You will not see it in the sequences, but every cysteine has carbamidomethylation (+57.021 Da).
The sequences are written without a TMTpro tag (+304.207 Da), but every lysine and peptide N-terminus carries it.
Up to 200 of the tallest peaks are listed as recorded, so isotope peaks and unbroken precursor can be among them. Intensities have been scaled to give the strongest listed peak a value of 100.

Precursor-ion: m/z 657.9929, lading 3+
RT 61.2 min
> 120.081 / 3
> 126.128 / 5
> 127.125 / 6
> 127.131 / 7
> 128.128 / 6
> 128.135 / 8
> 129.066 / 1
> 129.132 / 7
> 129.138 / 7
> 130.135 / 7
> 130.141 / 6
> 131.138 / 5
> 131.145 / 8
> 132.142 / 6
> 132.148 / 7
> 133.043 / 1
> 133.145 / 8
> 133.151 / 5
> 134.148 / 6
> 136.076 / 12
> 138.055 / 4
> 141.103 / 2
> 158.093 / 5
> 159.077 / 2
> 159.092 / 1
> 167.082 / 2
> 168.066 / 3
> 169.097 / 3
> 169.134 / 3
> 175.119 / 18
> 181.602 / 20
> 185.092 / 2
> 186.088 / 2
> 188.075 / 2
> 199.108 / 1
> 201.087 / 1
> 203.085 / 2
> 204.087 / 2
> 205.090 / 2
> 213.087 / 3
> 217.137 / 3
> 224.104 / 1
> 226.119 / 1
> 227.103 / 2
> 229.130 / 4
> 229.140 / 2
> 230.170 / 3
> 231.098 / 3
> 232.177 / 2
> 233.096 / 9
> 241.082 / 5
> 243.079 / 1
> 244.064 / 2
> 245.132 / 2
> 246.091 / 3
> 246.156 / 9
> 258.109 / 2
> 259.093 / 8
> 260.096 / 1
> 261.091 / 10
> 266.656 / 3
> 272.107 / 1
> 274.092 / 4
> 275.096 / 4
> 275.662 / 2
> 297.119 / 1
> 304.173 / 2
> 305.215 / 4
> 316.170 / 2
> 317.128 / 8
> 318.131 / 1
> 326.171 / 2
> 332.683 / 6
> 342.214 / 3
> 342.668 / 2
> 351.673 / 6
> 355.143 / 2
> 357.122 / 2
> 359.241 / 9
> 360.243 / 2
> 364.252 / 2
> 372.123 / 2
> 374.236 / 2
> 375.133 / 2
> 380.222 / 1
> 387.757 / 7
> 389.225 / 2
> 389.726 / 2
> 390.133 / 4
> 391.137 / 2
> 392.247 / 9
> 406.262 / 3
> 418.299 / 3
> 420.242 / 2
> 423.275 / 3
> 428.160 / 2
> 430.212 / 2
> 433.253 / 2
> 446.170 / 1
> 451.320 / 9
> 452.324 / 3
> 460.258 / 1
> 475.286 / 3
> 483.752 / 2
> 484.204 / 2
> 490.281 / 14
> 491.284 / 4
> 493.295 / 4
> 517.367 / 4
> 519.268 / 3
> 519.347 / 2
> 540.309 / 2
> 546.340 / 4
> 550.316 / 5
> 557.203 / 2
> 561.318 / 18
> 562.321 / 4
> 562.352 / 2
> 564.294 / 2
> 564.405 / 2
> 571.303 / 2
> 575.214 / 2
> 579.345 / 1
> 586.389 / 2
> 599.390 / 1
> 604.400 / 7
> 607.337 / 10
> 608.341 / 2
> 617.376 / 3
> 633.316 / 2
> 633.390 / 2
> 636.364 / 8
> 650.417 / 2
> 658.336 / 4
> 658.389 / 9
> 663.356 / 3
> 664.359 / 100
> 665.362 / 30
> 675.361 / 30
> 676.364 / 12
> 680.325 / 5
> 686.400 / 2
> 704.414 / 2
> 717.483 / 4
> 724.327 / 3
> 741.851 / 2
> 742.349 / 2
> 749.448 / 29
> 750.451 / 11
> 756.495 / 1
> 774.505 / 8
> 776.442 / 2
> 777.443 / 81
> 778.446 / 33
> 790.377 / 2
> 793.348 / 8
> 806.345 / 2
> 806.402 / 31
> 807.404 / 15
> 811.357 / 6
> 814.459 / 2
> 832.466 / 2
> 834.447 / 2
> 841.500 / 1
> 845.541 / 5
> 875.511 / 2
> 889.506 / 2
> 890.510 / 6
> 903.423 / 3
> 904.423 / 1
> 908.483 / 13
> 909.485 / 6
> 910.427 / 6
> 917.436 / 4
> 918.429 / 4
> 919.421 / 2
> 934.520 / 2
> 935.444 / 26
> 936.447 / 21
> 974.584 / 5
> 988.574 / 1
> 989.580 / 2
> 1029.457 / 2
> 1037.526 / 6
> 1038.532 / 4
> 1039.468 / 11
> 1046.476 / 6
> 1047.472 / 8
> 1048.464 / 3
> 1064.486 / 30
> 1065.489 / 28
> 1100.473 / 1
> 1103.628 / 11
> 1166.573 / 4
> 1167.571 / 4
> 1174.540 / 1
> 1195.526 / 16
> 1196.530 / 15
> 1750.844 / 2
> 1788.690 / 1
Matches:
1) STGGGLMEEMNAMLAR (prob. 0.99)
PTMs: only the fixed ones
Elemental formula: C74[13C]7H139N21[15N]2O27S3
Calculated mass: 1970.9548 Da
Explained intensity: 70%
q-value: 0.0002
Protein: Vasodilator-stimulated phosphoprotein (Vasp, P70460)
Organism: Mus musculus
Precursor neutral mass: 1970.957 Da
Order not fixed by the main ion series: none
Matched peaks:
y1 175.119
y2 246.156
y3 359.241
y4 490.281
y5 561.318
y6 675.361
y7 806.402
y8 935.444
y9 1064.486
y10 1195.526
b1 392.247
b2 493.295
b3 550.316
b4 607.337
b5 664.359
b6 777.443
b7 908.483
b8 1037.526
b9 1166.573
y1-NH3 158.093
y2-NH3 229.130
y3-NH3 342.214
y8-H2O 917.436
y9-H2O 1046.476
b2-H2O 475.286
a1 364.252
a4 579.345
a5 636.364
a6 749.448
int TG 159.077
int NA 186.088
int AM 203.085
int LM-CO 217.137
int EE-CO 231.098
int ME-CO 233.096
int EE-H2O 241.082
int ME-H2O 243.079
int LM 245.132
int MN 246.091
int EE 259.093
int ME 261.091
int AML 316.170
int MNA 317.128
int EMN-H2O 357.122
int MEE-H2O 372.123
int EMN 375.133
int MEE 390.133
int NAML 430.212
int EMNA 446.170
whole tag 305.215
tag reporter 126.128
tag reporter 127.125
tag reporter 127.131
tag reporter 128.128
tag reporter 128.135
tag reporter 129.132
tag reporter 129.138
tag reporter 130.135
tag reporter 130.141
tag reporter 131.138
tag reporter 131.145
tag reporter 132.142
tag reporter 132.148
tag reporter 133.145
tag reporter 133.151
tag reporter 134.148
int EE M+1 260.096
int MNA M+1 318.131
y3 M+1 360.243
int MEE M+1 391.137
y4 M+1 491.284
y5 M+1 562.321
b4 M+1 608.341
b5 M+1 665.362
y6 M+1 676.364
a6 M+1 750.451
b6 M+1 778.446
y7 M+1 807.404
b7 M+1 909.485
y8 M+1 936.447
b8 M+1 1038.532
y9 M+1 1065.489
b9 M+1 1167.571
y10 M+1 1196.530

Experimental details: Sampled organism(s): Mus musculus. Conditions of this sample: multiplex: pooled TMTpro-16plex channels of mixed experimental conditions. Enzymatic digestion was performed using trypsin. The measurements used Orbitrap Eclipse as the mass spectrometer and HCD for fragmentation.